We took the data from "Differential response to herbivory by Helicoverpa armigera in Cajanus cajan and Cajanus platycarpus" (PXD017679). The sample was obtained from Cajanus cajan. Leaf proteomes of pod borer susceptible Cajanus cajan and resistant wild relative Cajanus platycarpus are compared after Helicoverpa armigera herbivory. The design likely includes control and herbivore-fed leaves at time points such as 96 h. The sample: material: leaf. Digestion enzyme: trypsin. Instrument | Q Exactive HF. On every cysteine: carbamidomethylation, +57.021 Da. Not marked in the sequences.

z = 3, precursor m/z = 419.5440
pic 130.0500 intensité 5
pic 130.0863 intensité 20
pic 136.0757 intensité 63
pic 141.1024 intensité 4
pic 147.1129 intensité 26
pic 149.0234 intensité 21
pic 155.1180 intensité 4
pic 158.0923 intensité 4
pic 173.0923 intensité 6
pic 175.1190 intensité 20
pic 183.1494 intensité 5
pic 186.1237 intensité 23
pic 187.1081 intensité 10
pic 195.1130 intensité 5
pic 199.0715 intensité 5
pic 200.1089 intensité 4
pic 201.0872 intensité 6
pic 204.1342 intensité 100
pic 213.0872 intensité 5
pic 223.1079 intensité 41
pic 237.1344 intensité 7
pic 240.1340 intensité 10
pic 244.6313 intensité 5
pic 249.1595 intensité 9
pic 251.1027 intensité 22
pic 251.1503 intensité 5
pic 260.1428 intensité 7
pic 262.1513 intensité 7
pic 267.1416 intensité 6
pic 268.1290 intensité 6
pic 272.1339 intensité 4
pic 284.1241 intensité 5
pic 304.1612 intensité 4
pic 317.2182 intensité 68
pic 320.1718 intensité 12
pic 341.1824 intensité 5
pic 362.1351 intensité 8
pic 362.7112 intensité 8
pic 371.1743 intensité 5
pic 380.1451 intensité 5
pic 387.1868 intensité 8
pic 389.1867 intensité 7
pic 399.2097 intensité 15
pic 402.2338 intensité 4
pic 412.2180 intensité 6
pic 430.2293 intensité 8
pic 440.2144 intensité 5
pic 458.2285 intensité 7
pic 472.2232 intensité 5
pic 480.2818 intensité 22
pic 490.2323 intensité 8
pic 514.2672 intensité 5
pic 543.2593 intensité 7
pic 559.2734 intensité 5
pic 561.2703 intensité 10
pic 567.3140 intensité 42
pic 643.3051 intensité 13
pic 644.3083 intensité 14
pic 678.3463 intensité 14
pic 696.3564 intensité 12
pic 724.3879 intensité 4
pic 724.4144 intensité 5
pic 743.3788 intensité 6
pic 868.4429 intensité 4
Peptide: MKETAESYLGK
Confidence in the match: secure
Precursor mass error: -1.3 ppm
Matched intensity: 67%
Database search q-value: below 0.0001
Neutral mass: 1255.610 Da
Order not fixed by the main ion series: M1-K2
Marked peaks: y1 = 147.1129; y2 = 204.1342; y3 = 317.2182; y4 = 480.2818; y5 = 567.3140; y6 = 696.3564; y8 = 868.4429; b2 = 260.1428; b3 = 389.1867; b4 = 490.2323; b5 = 561.2703; y1-NH3 = 130.0863; y2-H2O = 186.1237; y2-NH3 = 187.1081; y6-H2O = 678.3463; b3-H2O = 371.1743; b4-H2O = 472.2232; b5-H2O = 543.2593; b5-H2O++ = 272.1339; internal TA = 173.0923; internal AE = 201.0872; internal SY-CO = 223.1079; internal SY = 251.1027; internal ESY-H2O = 362.1351; internal ESY = 380.1451; internal KETA = 430.2293; immonium Y = 136.0757